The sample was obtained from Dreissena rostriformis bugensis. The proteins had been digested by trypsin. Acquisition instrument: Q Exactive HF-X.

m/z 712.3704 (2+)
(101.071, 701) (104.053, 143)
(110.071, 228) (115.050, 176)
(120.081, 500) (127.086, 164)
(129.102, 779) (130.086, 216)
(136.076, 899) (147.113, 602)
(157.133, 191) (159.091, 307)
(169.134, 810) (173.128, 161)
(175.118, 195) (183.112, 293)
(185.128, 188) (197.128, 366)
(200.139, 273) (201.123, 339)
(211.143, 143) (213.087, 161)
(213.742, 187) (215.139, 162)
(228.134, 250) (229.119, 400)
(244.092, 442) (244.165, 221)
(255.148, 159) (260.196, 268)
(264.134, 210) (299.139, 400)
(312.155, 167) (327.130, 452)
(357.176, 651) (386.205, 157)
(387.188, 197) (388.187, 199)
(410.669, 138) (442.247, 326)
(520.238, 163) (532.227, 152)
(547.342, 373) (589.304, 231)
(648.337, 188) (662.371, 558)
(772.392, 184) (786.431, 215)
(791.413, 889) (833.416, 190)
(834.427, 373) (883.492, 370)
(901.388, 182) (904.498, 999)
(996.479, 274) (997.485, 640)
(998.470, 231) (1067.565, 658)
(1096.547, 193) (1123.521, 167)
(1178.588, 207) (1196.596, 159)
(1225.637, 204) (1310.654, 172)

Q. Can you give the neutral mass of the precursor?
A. 1422.726 Da, the result of (m/z minus 1.00728) times 2.

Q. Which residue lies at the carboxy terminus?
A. Lysine [K].

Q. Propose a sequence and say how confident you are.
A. LDQYLEDSSLLK
Chance of being right: 0.99
Also possible: nothing close

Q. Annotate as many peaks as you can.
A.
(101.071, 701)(Imm-Q) (104.053, 143)(?)
(110.071, 228)(?) (115.050, 176)(?)
(120.081, 500)(?) (127.086, 164)(?)
(129.102, 779)(y1-H2O) (130.086, 216)(y1-NH3)
(136.076, 899)(Imm-Y) (147.113, 602)(y1)
(157.133, 191)(?) (159.091, 307)(?)
(169.134, 810)(?) (173.128, 161)(?)
(175.118, 195)(?) (183.112, 293)(?)
(185.128, 188)(?) (197.128, 366)(?)
(200.139, 273)(?) (201.123, 339)(a2)
(211.143, 143)(?) (213.087, 161)(?)
(213.742, 187)(?) (215.139, 162)(?)
(228.134, 250)(?) (229.119, 400)(b2)
(244.092, 442)(?) (244.165, 221)(?)
(255.148, 159)(?) (260.196, 268)(y2)
(264.134, 210)(?) (299.139, 400)(?)
(312.155, 167)(?) (327.130, 452)(?)
(357.176, 651)(b3) (386.205, 157)(?)
(387.188, 197)(?) (388.187, 199)(?)
(410.669, 138)(?) (442.247, 326)(?)
(520.238, 163)(b4) (532.227, 152)(?)
(547.342, 373)(y5) (589.304, 231)(y10-H2O 2+)
(648.337, 188)(?) (662.371, 558)(y6)
(772.392, 184)(?) (786.431, 215)(?)
(791.413, 889)(y7) (833.416, 190)(?)
(834.427, 373)(?) (883.492, 370)(?)
(901.388, 182)(?) (904.498, 999)(y8)
(996.479, 274)(?) (997.485, 640)(?)
(998.470, 231)(?) (1067.565, 658)(y9)
(1096.547, 193)(?) (1123.521, 167)(?)
(1178.588, 207)(y10-NH3) (1196.596, 159)(?)
(1225.637, 204)(?) (1310.654, 172)(y11)

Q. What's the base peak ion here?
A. Identity of m/z 904.498: y8 - the last 8 residues (LEDSSLLK), charge 1+.